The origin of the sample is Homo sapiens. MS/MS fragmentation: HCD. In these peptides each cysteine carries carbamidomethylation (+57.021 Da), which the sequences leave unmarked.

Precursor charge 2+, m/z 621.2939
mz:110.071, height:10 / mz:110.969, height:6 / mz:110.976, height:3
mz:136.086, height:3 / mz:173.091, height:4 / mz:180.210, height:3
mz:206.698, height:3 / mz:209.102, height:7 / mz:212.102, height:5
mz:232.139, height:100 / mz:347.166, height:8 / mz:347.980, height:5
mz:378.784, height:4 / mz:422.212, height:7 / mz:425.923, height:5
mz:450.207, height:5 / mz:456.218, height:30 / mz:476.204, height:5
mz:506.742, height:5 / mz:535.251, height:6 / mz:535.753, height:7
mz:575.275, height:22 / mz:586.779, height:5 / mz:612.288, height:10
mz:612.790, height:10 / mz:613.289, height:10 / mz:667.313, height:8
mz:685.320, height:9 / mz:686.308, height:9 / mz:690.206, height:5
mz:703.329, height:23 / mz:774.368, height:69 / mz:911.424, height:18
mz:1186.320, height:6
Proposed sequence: ATGTHAQVEDGR
Assignment confidence: high, 99%
Modifications: none
Matched intensity: 87%
From protein: Pyrroline-5-carboxylate reductase 1, mitochondrial (PYCR1, P32322)
Position in protein: 136-147
Taxon: Homo sapiens
Annotated peaks:
m/z 232.139: y2
m/z 347.166: y3
m/z 476.204: y4
m/z 575.275: y5
m/z 703.329: y6
m/z 774.368: y7
m/z 911.424: y8
m/z 456.218: y8²⁺
m/z 506.742: y9²⁺
m/z 535.251: y10²⁺
m/z 173.091: b2
m/z 667.313: b7
m/z 685.320: y6-H2O
m/z 686.308: y6-NH3
m/z 212.102: b3-H2O
m/z 450.207: b5-H2O
m/z 612.288: precursor-H2O²⁺
m/z 209.102: internal HA
m/z 110.071: imm H
m/z 535.753: y10²⁺ 13C
m/z 612.790: precursor-H2O²⁺ 13C
m/z 613.289: precursor-H2O²⁺ 13C2